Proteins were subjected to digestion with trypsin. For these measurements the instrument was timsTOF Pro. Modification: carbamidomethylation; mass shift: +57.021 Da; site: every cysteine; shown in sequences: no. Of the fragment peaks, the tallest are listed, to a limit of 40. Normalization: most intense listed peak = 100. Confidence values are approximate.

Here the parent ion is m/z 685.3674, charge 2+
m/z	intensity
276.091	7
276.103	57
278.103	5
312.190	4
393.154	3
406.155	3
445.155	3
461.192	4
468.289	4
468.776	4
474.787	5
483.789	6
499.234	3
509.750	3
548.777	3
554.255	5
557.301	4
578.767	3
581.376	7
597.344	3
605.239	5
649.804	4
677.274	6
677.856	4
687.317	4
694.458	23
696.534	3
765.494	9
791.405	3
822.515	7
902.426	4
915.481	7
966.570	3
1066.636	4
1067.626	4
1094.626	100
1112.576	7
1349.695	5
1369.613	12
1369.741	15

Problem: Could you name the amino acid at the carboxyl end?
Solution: Cysteine, symbol C.

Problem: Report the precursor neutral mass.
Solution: That works out to 1368.720 Da: (m/z − 1.00728) × 2.

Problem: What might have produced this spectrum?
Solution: TRPILIAGSGQPC [firm]

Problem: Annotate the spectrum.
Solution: 276.103 is y(2) +PC, 605.239 is y(6), 902.426 is y(9) +LIA, 1112.576 is y(11) +PI, 468.289 is b(4), 581.376 is b(5) +L, 694.458 is b(6) +I, 765.494 is b(7) +A, 822.515 is b(8) +G, 966.570 is b(10) +SG, 483.789 is b(10)++, 1094.626 is b(11) +Q, 474.787 is b(10)-H2O++, 1066.636 is a(11)

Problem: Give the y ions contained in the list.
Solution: y2, y6, y9 and y11.

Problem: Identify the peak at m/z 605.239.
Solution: Ion y(6) is the peak at m/z 605.239: the last 6 residues (GSGQPC), charge 1+.

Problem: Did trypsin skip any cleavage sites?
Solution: None present.